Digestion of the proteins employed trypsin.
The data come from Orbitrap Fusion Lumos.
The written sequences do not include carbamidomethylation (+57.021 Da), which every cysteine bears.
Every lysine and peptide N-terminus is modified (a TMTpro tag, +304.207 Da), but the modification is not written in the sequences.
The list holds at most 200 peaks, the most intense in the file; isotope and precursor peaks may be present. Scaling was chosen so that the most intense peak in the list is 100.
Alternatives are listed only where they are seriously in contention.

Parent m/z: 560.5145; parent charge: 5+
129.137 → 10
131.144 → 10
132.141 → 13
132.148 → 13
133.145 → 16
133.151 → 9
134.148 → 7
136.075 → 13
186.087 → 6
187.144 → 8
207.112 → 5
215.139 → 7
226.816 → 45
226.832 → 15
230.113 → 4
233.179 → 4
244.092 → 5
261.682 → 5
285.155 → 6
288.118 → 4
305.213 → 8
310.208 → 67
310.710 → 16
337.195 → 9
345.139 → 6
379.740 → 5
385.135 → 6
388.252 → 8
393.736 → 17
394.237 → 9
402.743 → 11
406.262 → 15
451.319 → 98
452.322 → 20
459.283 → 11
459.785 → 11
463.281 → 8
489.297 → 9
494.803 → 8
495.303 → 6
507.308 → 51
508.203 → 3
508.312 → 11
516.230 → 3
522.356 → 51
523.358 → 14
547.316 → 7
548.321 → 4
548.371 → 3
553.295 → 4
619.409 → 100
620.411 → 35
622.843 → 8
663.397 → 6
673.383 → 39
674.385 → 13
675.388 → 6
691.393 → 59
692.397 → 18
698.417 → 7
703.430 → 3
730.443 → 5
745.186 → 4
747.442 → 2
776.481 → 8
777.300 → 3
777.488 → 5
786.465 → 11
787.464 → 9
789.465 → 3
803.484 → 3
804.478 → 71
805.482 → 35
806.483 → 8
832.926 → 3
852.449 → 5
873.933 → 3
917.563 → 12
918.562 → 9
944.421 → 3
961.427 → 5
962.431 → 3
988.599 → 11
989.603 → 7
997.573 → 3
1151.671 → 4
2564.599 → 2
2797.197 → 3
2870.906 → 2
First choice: TTPSIIAYTQDGETLVGQPAK - 0.99
Modified residues: only the fixed ones
Error: +0.1 ppm
Share of listed intensity explained: 80%
Bonds covered: 11 of 20
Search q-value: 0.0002
Order taken from the database: P3-S4, T9-V16, G17-Q18
Marked peaks: tag reporter at 129.137 | tag reporter at 131.144 | tag reporter at 132.141 | tag reporter at 132.148 | tag reporter at 133.145 | tag reporter at 133.151 | tag reporter at 134.148 | Y immonium at 136.075 | int. GQ at 186.087 | int. TL-CO at 187.144 | int. TL at 215.139 | int. TQ at 230.113 | int. QD at 244.092 | y2(2+) at 261.682 | int. VGQ at 285.155 | int. GET at 288.118 | intact tag at 305.213 | y3(2+) at 310.208 | y3(2+) M+1 at 310.710 | int. TQD at 345.139 | y5(2+) at 402.743 | b1 at 406.262 | y1 at 451.319 | y1 M+1 at 452.322 | b2-H2O at 489.297 | b2 at 507.308 | int. YTQD at 508.203 | b2 M+1 at 508.312 | y2 at 522.356 | y2 M+1 at 523.358 | y3 at 619.409 | y3 M+1 at 620.411 | a4 at 663.397 | b4-H2O at 673.383 | b4-H2O M+1 at 674.385 | b4-H2O M+2 at 675.388 | b4 at 691.393 | b4 M+1 at 692.397 | y4-NH3 at 730.443 | a5 at 776.481 | a5 M+1 at 777.488 | b5-H2O at 786.465 | b5-H2O M+1 at 787.464 | b5 at 804.478 | b5 M+1 at 805.482 | b5 M+2 at 806.483 | b6 at 917.563 | b6 M+1 at 918.562 | b7 at 988.599 | b7 M+1 at 989.603 | b8 at 1151.671